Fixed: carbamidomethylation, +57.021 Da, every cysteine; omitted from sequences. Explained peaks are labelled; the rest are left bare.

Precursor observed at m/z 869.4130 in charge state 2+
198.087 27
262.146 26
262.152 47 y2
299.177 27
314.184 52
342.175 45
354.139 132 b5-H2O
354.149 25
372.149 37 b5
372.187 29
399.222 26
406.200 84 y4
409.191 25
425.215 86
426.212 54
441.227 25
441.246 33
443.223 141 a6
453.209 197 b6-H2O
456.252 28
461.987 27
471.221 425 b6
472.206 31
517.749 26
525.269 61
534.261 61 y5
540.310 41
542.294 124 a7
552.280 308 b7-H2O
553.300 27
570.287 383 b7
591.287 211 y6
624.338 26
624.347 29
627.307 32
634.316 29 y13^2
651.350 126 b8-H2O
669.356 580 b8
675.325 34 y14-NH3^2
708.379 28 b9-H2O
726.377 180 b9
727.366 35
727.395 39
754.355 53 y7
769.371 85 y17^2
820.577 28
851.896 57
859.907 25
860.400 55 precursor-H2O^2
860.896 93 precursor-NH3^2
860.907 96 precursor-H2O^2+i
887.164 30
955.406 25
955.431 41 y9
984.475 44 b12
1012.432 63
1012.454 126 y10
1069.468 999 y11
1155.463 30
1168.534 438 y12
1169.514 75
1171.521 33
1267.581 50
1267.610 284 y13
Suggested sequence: EAGGGVVVGGSNYGQGSSR (confidence 0.99)
Modified residues: none
Chemical formula: C70H112N24O28
Theoretical neutral mass: 1736.8078 Da
Precursor error: +2.1 ppm
Intensity explained: 81%
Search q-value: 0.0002
Taxon: Candidatus Lokiarchaeum
Observed mass: 1736.811 Da

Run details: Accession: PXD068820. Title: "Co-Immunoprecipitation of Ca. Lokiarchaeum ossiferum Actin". The sample was obtained from Candidatus Lokiarchaeum ossiferum. Sample conditions: material: formaldehyde-crosslinked cell lysate; treatment: IgG beads (control); extract: immunoprecipitation, on-bead digest. Proteolysis was carried out with trypsin. Measurements were performed with timsTOF HT as the instrument.